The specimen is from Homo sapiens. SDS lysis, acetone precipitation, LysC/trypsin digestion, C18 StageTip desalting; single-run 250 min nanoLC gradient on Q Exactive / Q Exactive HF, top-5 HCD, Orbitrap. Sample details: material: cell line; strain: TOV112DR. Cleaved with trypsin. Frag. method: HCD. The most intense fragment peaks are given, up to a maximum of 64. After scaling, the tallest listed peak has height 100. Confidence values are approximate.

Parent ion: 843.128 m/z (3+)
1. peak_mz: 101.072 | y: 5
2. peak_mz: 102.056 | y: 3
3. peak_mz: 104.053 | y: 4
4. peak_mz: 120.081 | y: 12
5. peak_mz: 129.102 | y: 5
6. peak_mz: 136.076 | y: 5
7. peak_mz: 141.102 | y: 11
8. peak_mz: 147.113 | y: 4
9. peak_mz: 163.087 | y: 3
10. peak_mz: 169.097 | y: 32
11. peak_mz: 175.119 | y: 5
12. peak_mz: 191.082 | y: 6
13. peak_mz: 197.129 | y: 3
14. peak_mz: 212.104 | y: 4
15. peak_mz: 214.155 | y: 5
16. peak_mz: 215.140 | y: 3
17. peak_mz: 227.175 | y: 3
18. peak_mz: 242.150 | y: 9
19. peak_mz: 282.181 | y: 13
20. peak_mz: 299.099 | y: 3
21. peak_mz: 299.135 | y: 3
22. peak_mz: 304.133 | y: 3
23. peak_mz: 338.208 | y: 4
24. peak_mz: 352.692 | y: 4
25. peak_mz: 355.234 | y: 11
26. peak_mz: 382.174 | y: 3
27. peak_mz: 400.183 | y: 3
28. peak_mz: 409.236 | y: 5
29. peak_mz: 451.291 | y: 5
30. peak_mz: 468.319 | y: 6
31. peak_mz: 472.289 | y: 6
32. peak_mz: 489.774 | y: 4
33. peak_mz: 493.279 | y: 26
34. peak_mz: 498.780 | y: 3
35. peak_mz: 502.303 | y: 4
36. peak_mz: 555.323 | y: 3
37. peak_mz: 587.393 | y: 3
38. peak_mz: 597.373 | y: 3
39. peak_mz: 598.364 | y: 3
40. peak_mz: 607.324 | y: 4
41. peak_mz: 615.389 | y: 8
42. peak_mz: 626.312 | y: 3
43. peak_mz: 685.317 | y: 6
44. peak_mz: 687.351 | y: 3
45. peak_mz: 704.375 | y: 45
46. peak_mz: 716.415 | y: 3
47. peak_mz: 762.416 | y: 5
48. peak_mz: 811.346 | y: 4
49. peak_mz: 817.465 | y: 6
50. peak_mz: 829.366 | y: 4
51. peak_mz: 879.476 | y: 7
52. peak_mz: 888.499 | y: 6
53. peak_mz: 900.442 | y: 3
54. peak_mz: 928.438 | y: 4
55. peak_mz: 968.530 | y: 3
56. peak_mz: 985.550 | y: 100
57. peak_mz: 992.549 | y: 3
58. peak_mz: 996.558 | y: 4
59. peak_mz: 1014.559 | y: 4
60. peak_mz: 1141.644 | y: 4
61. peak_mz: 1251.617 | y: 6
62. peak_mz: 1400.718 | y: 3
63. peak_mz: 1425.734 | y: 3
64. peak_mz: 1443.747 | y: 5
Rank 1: QLLLFPNSTIGDSGVPALPSLTMR, 0.99
Modifications: none
Chemical formula: C113H187N29O34S
Theoretical neutral mass: 2526.3516 Da
Species: Homo sapiens
Interpreted peaks: 175.119 (y(1)); 607.324 (y(5)); 704.375 (y(6)); 352.692 (y(6)^2); 817.465 (y(7)); 409.236 (y(7)^2); 888.499 (y(8)); 985.550 (y(9)); 493.279 (y(9)^2); 1141.644 (y(11)); 1400.718 (y(14)); 242.150 (b(2)); 355.234 (b(3)); 468.319 (b(4)); 615.389 (b(5)); 1014.559 (b(9)); 1443.747 (b(14)); 687.351 (y(6)-NH3); 968.530 (y(9)-NH3); 338.208 (b(3)-NH3); 451.291 (b(4)-NH3); 597.373 (b(5)-H2O); 598.364 (b(5)-NH3); 996.558 (b(9)-H2O); 1425.734 (b(14)-H2O); 101.072 (a(1)); 214.155 (a(2)); 587.393 (a(5)); 141.102 (internal-PA-CO); 169.097 (internal-PA); 197.129 (internal-VP); 212.104 (internal-PN); 215.140 (internal-TI); 227.175 (internal-LL); 282.181 (internal-PAL); 299.135 (internal-PNS); 400.183 (internal-PNST); 104.053 (imm(M)); 120.081 (imm(F))